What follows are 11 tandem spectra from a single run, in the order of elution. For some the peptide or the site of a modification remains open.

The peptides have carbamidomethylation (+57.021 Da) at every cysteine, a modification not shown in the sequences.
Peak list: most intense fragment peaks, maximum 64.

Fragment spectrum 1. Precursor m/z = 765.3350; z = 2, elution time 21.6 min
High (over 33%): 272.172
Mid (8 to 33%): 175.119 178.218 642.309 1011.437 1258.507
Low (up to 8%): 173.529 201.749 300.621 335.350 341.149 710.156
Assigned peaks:
mz,ion
175.119,y1
272.172,y2
1258.507,b11
Ranked matches:
1) MSAFDMSHGFFPR: low, 60%

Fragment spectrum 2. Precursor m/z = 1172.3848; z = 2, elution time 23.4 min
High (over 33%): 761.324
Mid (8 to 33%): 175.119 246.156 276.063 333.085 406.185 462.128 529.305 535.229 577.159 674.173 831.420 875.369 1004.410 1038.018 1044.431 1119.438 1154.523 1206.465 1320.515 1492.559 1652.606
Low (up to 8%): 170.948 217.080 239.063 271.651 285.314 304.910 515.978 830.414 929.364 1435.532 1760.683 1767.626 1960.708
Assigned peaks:
mz,ion
175.119,y1
246.156,y2
406.185,y3
535.229,y4
761.324,y6
875.369,y7
1004.410,y8
1119.438,y9
1206.465,y10
1320.515,y11
1435.532,y12
1492.559,y13
1652.606,y14
1767.626,y15
276.063,b2
333.085,b3
462.128,b4
577.159,b5
674.173,b6-H2O
Ranked matches:
1) CDGEDDCGDNSDENPEECAR: very high, 99%
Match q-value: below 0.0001
Protein: Prolow-density lipoprotein receptor-related protein 1 (LRP1, Q07954)
Species: Homo sapiens

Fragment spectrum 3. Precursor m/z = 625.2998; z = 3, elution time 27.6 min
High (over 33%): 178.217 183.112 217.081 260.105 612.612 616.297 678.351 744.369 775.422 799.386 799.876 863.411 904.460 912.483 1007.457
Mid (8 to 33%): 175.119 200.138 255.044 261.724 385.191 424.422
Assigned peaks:
mz,ion
775.422,y6
912.483,y7
678.351,y11++
260.105,b2
799.876,b13++
799.386,y13-NH3++
863.411,y14-NH3++
Ranked matches:
1) MQQMSEQVHTLREEK: high, 90%
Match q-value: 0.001
Protein: Golgin subfamily A member 2 (GOLGA2, Q08379)
Species: Homo sapiens

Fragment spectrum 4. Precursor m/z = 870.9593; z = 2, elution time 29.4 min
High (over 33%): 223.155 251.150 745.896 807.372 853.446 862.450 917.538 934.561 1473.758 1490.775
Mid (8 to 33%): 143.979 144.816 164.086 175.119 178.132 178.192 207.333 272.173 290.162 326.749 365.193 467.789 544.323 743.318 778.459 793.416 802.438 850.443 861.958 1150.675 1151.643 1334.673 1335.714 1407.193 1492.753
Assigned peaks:
mz,ion
175.119,y1
272.173,y2
934.561,y8
467.789,y8++
1490.775,y14
745.896,y14++
802.438,y15++
251.150,b2
365.193,b4
807.372,b8
917.538,y8-NH3
1473.758,y14-NH3
793.416,y15-H2O++
290.162,b3-H2O
223.155,a2
861.958,p-H2O++
862.450,p-NH3++
Ranked matches:
1) HIGGPESEPPQALRPR: high, 90%
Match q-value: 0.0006
Protein: Chloride channel CLIC-like protein 1 (CLCC1, Q96S66)
Species: Homo sapiens

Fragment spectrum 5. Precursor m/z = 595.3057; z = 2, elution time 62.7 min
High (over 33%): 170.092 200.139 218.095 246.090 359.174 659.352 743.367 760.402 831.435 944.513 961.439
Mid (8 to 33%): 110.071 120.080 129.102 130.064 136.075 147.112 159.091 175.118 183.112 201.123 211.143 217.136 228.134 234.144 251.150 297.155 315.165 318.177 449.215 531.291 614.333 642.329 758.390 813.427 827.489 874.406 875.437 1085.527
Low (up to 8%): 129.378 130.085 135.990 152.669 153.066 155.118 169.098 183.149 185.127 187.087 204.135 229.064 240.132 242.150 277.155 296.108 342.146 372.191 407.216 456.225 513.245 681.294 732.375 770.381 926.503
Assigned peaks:
mz,ion
147.112,y1
204.135,y2
318.177,y3
449.215,y4
659.352,y6
760.402,y7
831.435,y8
944.513,y9
246.090,b2
359.174,b3
129.102,y1-H2O
130.085,y1-NH3
642.329,y6-NH3
743.367,y7-NH3
372.191,y7-NH3++
813.427,y8-H2O
407.216,y8-H2O++
926.503,y9-H2O
229.064,b2-NH3
342.146,b3-NH3
513.245,b5-H2O
218.095,a2
183.149,internal PI-CO
185.127,internal LA
211.143,internal PI
456.225,internal PIMN
Ranked matches:
1) NMLATPIMNGK: very high, 99%
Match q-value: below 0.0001
Protein: Rod cGMP-specific 3',5'-cyclic phosphodiesterase subunit beta (PDE6B, P35913)
Species: Homo sapiens
Looks chimeric with: NLSMPDLENR, charge 2, m/z 594.79; its peaks: y1 175.118, b2 228.134, b3 315.165, y4 531.291, y7 874.406, y8 961.439

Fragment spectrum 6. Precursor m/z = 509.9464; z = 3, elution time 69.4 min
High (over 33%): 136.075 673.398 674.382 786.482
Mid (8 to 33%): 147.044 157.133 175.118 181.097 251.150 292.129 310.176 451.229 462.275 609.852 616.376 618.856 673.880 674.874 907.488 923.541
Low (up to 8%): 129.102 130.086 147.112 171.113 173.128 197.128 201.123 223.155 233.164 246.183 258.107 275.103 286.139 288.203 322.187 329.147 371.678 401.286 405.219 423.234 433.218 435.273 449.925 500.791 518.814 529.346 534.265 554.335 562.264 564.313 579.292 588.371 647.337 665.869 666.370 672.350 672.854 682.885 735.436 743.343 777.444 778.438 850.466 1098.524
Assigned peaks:
mz,ion
175.118,y1
288.203,y2
401.286,y3
529.346,y4
616.376,y5
673.398,y6
786.482,y7
923.541,y8
462.275,y8++
518.814,y9++
554.335,y10++
618.856,y11++
682.885,y12++
292.129,b2
371.678,b6++
609.852,y11-H2O++
673.880,y12-H2O++
275.103,b2-NH3
223.155,internal LH-CO
251.150,internal LH
258.107,internal QE
322.187,internal ALH
329.147,internal QEA
435.273,internal ALHL
451.229,internal EALH
136.075,Y immonium
Ranked matches:
1) YQEALHLGSQLLR: very high, 99%
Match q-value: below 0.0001
Protein: 26S proteasome non-ATPase regulatory subunit 11 (PSMD11, O00231)
Species: Homo sapiens
Looks chimeric with: IGDFGLATVK, charge 2, m/z 510.79; its peaks: y1 147.112, b2 171.113, y2 246.183, b3 286.139, y6 588.371, y7 735.436, y8 850.466, y9 907.488

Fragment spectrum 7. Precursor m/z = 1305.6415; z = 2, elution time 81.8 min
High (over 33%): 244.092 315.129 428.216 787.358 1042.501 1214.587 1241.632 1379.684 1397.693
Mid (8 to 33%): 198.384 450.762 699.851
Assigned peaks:
mz,ion
787.358,y6
1042.501,y18++
244.092,b2
315.129,b3
428.216,b4
Ranked matches:
1) NEALVPVNSSLQEAWGKPEEEQR: low, 60%

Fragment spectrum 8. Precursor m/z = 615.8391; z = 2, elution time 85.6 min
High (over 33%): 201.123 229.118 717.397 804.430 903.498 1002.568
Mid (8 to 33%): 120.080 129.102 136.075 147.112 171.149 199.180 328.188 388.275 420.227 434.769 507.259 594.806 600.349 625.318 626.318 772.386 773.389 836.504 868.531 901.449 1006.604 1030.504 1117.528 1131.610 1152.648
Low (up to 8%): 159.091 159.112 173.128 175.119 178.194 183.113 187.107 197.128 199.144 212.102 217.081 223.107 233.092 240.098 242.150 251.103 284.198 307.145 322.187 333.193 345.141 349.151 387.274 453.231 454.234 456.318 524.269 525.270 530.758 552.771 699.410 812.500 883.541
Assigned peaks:
mz,ion
147.112,y1
333.193,y2
420.227,y3
507.259,y4
717.397,y6
804.430,y7
903.498,y8
1002.568,y9
1131.610,y10
229.118,b2
328.188,b3
129.102,y1-H2O
201.123,a2
159.112,internal VS-CO
171.149,internal VV-CO
187.107,internal VS
199.144,internal VV
159.091,W immonium
Ranked matches:
1) VEVVSPLSSWK: very high, 99%
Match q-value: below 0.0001
Protein: GPI-anchor transamidase component PIGU (PIGU, Q9H490)
Species: Homo sapiens

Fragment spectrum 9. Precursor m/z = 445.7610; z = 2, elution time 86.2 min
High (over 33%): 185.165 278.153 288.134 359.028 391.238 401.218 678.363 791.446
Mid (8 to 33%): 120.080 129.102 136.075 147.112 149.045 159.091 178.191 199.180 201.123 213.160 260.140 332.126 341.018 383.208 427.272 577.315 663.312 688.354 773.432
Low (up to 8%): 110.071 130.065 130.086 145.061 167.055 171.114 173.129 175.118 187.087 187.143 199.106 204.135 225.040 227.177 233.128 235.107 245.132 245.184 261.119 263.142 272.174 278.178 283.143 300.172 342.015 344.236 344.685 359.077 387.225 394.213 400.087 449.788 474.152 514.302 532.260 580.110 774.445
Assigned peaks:
mz,ion
147.112,y1
278.153,y2
391.238,y3
577.315,y4
678.363,y5
791.446,y6
213.160,b2
129.102,y1-H2O
130.086,y1-NH3
260.140,y2-H2O
773.432,y6-H2O
387.225,y6-H2O++
185.165,a2
245.132,internal LM
272.174,internal WL-CO
288.134,internal TW
300.172,internal WL
383.208,internal LTW-H2O
401.218,internal LTW
514.302,internal LTWL
532.260,internal TWLM
159.091,W immonium
Ranked matches:
1) VLTWLMK: very high, 99%
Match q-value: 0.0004
Protein: Cyclic nucleotide-gated channel beta-1 (CNGB1, Q14028)
Species: Homo sapiens

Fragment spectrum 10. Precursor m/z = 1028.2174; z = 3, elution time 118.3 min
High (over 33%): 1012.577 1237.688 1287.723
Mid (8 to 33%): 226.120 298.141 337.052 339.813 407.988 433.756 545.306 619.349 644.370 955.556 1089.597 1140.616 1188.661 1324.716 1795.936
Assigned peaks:
mz,ion
545.306,y4
644.370,y5
955.556,y8
1012.577,y9
1140.616,y10
1237.688,y11
1324.716,y12
1795.936,y17
619.349,b5
1089.597,b9
1188.661,b10
1287.723,b11
226.120,b2-H2O
298.141,internal PAE
Ranked matches:
1) KDLYVQTLQVVPAESSSPQGPLTVLQER: high, 90%
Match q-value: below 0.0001
Protein: Arrestin-C (ARR3, P36575)
Species: Homo sapiens

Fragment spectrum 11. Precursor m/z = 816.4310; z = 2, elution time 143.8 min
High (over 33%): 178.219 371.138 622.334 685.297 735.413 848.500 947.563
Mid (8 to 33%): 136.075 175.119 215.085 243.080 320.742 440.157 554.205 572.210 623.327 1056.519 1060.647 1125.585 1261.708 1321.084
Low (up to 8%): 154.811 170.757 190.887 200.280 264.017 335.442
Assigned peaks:
mz,ion
175.119,y1
848.500,y7
947.563,y8
1060.647,y9
572.210,b6
685.297,b7
554.205,b6-H2O
Ranked matches:
1) (-17.03)-QGGNTMLVKVVM(+15.99)VTR: moderate, 70%

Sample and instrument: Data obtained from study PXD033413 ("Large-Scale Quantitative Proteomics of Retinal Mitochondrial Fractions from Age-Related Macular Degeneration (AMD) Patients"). In terms of species, the sample is from Homo sapiens. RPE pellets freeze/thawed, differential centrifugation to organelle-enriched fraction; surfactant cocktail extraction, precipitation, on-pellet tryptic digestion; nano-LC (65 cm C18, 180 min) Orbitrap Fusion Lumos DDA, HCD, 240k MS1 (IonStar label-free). Recorded for this sample: material: retinal pigment epithelium, organelle-enriched fraction; clinical group: no AMD (Minnesota Grading System stage 1). The peptides come from proteins digested with trypsin. For these measurements the instrument was Orbitrap Fusion Lumos.